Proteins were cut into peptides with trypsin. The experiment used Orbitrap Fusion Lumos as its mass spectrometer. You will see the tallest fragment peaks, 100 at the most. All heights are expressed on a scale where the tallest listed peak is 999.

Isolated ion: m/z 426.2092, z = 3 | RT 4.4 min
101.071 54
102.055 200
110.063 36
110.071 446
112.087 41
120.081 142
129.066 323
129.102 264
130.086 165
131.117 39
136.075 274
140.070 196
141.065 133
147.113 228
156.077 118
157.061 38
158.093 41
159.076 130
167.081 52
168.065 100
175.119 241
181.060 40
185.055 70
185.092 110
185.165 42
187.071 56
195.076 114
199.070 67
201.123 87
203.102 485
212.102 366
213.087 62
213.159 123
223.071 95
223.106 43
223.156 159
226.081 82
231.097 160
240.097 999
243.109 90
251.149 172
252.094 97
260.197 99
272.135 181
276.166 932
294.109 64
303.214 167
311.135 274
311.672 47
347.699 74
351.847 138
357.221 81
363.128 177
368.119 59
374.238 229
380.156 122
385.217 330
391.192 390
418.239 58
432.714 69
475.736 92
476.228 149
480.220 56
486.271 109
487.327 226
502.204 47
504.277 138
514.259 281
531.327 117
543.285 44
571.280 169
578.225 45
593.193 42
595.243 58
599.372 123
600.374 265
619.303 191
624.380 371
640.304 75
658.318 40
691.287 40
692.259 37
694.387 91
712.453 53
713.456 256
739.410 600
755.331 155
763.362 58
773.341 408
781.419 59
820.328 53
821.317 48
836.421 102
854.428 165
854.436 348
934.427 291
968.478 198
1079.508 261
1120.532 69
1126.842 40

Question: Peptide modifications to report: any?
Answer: No, there is none to report.

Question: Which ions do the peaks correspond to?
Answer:
175.119	y1
276.166	y2
391.192	y3
504.277	y4
619.303	y5
763.362	y7
272.135	b2
385.217	b3
514.259	b4
571.280	b5
658.318	b6
773.341	b7
158.093	y1-NH3
486.271	y4-H2O
640.304	b6-H2O
755.331	b7-H2O
357.221	a3
543.285	a5
102.055	imm(E)
112.087	imm(R-NH3)

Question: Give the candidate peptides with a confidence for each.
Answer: RDLEGSDIDTR, probability 99%

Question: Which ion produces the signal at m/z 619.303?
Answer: m/z 619.303: y5, the last 5 residues (DIDTR), charge 1+.